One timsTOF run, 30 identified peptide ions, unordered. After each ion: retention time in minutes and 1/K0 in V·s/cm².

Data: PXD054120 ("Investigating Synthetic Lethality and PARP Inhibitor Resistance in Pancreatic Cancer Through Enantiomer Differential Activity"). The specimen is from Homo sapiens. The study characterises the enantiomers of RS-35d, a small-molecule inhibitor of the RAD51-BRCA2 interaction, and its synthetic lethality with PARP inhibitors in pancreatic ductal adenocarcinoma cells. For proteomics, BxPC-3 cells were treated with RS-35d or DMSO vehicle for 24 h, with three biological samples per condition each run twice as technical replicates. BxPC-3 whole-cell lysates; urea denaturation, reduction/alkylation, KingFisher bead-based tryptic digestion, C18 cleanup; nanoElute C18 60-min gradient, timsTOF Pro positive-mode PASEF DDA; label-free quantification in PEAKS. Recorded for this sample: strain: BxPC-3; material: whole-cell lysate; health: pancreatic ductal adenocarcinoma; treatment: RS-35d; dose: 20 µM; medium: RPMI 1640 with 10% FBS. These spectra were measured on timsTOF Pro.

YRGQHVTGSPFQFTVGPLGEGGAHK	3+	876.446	32.1	1.075
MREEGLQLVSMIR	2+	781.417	38.0	1.052
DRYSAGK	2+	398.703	6.7	0.752
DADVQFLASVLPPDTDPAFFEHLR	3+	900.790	58.1	0.996
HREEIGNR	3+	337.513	6.2	0.702
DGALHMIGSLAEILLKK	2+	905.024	55.2	1.200
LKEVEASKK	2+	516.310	7.1	0.859
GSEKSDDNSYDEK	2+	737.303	7.3	1.016
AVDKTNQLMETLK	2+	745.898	27.0	1.065
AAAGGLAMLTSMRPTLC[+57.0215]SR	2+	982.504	40.4	1.266
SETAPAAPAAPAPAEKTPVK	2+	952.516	21.4	1.144
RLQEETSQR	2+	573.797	7.3	0.886
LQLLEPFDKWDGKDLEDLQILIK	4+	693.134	56.2	0.930
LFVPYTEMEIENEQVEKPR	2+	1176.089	39.6	1.299
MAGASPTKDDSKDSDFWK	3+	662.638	22.7	0.926
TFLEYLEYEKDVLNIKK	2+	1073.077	45.9	1.280
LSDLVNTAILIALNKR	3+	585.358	49.9	0.912
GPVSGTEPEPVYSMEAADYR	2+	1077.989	35.1	1.172
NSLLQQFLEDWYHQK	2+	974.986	56.4	1.221
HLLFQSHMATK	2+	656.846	19.7	0.985
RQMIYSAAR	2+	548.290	14.8	0.876
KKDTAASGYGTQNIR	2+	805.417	13.1	1.019
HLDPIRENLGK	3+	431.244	19.5	0.775
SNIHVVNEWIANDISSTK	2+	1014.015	36.8	1.178
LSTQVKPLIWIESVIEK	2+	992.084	53.7	1.211
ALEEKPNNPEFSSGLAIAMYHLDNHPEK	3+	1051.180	37.9	1.203
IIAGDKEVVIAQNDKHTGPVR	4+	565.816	21.0	0.876
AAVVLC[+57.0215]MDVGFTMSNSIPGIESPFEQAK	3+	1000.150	0.4	1.080
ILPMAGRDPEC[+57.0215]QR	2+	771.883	21.5	1.059
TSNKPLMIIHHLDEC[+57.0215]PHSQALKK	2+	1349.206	23.1	1.310